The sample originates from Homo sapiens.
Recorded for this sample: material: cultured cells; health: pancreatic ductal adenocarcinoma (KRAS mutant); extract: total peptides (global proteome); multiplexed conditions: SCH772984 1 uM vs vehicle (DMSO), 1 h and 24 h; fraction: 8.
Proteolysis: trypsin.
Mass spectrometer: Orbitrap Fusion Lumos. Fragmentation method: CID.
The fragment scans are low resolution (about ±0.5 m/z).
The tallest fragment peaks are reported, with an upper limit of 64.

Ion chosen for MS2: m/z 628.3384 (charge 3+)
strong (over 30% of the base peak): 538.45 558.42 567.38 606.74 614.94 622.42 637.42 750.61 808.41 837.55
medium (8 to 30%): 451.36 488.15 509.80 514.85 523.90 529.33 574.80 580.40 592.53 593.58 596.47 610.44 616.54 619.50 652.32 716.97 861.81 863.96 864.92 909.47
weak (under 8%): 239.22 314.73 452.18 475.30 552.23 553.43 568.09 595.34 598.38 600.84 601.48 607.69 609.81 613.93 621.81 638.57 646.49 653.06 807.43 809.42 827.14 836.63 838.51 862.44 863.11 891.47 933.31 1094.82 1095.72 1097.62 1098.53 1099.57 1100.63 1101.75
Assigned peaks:
* 622.42 = prec-H2O^3
* 538.45 = y7^2
* 614.94 = b9-H2O^2
* 637.42 = y3
* 567.38 = b8^2
* 808.41 = b5
* 558.42 = b8-H2O^2
* 750.61 = y4
* 837.55 = y5
* 619.50 = y3-H2O
* 523.90 = b7^2
* 716.97 = b11^2
* 451.36 = y1
* 652.32 = b10^2
* 529.33 = y7-H2O^2
* 580.40 = y2
* 909.47 = b6
* 488.15 = y6^2
* 514.85 = b7-H2O^2
* 638.57 = y3 iso1
* 809.42 = b5 iso1
* 646.49 = y9^2
* 891.47 = b6-H2O
* 838.51 = y5 iso1
* 452.18 = y1 iso1
Match: [TMTpro]-ASETDTHSIGEK[TMTpro]
Confidence: 0.99
Not ruled out: n/a
Modified residues: a TMTpro tag on the N-terminus and a TMTpro tag on K12
Theoretical neutral mass: 1881.9929 Da
Matched intensity: 71%
Taxon: Homo sapiens
Order not fixed by the main ion series: A1-E3, T4-D5